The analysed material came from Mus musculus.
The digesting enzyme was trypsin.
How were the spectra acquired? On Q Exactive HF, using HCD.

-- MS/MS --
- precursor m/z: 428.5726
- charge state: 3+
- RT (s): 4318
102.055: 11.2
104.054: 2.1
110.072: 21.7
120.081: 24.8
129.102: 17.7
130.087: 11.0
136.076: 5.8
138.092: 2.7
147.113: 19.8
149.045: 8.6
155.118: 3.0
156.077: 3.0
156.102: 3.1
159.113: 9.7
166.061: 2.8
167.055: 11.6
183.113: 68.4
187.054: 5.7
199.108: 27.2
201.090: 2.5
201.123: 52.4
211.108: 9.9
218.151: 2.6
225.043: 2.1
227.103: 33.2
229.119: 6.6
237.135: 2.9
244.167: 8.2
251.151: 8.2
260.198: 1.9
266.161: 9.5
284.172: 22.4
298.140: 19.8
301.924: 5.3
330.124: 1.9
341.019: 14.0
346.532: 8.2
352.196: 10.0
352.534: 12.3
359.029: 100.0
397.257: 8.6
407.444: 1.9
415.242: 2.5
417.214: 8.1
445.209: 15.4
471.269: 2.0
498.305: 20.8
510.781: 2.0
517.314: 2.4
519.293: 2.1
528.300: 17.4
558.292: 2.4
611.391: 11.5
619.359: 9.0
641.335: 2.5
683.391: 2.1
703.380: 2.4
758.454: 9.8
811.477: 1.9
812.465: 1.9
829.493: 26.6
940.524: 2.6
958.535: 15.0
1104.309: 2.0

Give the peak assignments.
147.113: y1 +K, 284.172: y2 +H, 397.257: y3 +L, 498.305: y4 +T, 611.391: y5 +L, 758.454: y6 +F, 829.493: y7 +A, 415.242: y7²⁺, 958.535: y8 +E, 528.300: y9²⁺ +P, 352.534: y9³⁺, 229.119: b2 +EV, 129.102: y1-H2O, 130.087: y1-NH3, 266.161: y2-H2O, 811.477: y7-H2O, 812.465: y7-NH3, 940.524: y8-H2O, 519.293: y9-H2O²⁺, 211.108: b2-H2O, 102.055: a1, 201.123: a2, 298.140: internal PEA, 352.196: internal TLH, 445.209: internal PEAF, 558.292: internal PEAFL, 110.072: H immonium, 120.081: F immonium

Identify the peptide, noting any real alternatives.
EVPEAFLTLHK
Confidence: confident
Close rivals: none found